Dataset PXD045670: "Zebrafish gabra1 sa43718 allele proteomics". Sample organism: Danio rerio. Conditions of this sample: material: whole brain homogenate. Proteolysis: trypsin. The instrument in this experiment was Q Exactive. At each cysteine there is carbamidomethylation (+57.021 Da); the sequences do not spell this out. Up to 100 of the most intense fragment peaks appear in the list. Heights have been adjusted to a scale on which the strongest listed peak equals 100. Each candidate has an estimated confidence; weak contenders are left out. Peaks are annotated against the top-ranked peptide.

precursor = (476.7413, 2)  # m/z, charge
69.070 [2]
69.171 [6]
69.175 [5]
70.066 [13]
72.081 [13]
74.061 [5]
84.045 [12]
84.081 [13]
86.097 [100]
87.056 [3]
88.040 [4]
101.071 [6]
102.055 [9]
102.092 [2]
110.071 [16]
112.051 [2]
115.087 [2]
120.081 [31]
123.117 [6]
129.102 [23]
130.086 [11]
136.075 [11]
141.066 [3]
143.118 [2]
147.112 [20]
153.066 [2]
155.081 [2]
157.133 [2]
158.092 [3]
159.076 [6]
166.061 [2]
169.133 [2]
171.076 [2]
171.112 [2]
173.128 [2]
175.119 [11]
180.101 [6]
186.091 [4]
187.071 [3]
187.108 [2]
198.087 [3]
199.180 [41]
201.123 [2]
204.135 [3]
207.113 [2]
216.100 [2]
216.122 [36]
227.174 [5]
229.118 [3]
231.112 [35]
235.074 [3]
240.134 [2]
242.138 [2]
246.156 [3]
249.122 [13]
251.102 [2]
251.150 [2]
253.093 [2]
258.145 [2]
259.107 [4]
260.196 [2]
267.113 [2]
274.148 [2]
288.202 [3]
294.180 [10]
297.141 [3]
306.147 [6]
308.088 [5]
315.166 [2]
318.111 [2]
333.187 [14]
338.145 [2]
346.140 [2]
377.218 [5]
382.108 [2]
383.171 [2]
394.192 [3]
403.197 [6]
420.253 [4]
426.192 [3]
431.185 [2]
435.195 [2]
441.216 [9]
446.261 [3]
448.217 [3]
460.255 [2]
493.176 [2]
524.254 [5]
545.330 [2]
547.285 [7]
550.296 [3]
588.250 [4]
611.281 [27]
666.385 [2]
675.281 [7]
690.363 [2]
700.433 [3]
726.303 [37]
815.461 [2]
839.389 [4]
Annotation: 86.097 = imm L/I | 199.180 = a2 | 726.303 = y6 | 611.281 = y5 | 333.187 = y3 | 136.075 = imm Y | 175.119 = y1 | 306.147 = y5²⁺ | 227.174 = b2 | 88.040 = imm D | 839.389 = y7 | 158.092 = y1-NH3 | 246.156 = y2 | 448.217 = y4 | 216.100 = y4-NH3²⁺ | 431.185 = y4-NH3
Peptide: LIDYDSAR [firm, 99%]
Modified residues: none
Molecular formula: C41H65N11O15
Matched intensity: 37%
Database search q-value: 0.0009
Protein's organism: Danio rerio
Observed mass: 951.468 Da
Order not shown by the fragments: none